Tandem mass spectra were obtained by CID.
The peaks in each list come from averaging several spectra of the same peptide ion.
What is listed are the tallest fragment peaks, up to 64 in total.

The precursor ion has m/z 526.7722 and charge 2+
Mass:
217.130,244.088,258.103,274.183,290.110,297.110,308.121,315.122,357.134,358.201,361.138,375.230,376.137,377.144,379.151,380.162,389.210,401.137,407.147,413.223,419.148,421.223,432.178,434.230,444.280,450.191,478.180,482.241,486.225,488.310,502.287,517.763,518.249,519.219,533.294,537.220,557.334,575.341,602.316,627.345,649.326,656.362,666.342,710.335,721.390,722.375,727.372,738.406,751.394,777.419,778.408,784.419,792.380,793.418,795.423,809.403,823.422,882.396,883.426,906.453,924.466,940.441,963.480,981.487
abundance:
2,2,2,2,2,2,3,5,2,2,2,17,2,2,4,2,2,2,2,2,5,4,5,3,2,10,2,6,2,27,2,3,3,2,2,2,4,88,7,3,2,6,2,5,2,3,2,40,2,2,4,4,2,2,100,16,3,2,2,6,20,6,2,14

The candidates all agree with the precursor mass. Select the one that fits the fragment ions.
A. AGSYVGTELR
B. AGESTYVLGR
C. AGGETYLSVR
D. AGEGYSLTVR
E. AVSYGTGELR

Final answer: D, AGEGYSLTVR. The counts of b and y ions that match are 3 for A, 5 for B, 6 for C, 11 for D and 3 for E.

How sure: firm, 99%
Peak identities:
  795.423 y7+
  575.341 y5+
  738.406 y6+
  488.310 y4+
  924.466 y8+
  375.230 y3+
  981.487 y9+
  450.191 a5+
  906.453 y8-H2O+
  482.241 y9-H2O++
  315.122 b4+
  557.334 y5-H2O+
  778.408 y7-NH3+
  517.763 precursor-H2O++
  518.249 precursor-NH3++
  308.121 int(GYS)
  274.183 y2+
  244.088 int(GEG)
  777.419 y7-H2O+
  963.480 y9-H2O+
  478.180 b5+
  389.210 y7-H2O++
  407.147 int(GEGY)
  258.103 b3+
  358.201 y3-NH3+
  297.110 b4-H2O+
  721.390 y6-NH3+
  290.110 int(GYS-H2O)